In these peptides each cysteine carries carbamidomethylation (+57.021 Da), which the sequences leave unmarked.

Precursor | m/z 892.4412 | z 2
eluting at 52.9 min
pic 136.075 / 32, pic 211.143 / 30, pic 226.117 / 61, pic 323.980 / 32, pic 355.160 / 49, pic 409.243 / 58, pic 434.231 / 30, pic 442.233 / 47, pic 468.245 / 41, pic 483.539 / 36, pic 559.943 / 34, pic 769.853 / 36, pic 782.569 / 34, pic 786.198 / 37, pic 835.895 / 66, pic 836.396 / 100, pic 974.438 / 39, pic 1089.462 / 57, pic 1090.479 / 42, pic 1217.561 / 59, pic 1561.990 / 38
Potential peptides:
#1 LPQEVKDDYGTEYVK (0.99)
Chemical formula: C80H122N18O28; Error: +0.1 ppm; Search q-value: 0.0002; Species: Sparus aurata; Residues the ladder does not order: Q3-E4, D8-E12, V14-K15
Fragment assignments:
* 136.075 = Y immonium
* 211.143 = b2
* 226.117 = internal PQ
* 355.160 = internal PQE
* 409.243 = y3
* 468.245 = b4
* 769.853 = b13^2+
* 835.895 = y14^2+
* 836.396 = y14^2+ isotope
* 974.438 = y8
* 1089.462 = y9
* 1217.561 = y10

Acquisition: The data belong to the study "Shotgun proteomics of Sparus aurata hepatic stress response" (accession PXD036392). The sample originates from Sparus aurata. Protease: trypsin. For these measurements the instrument was Q Exactive.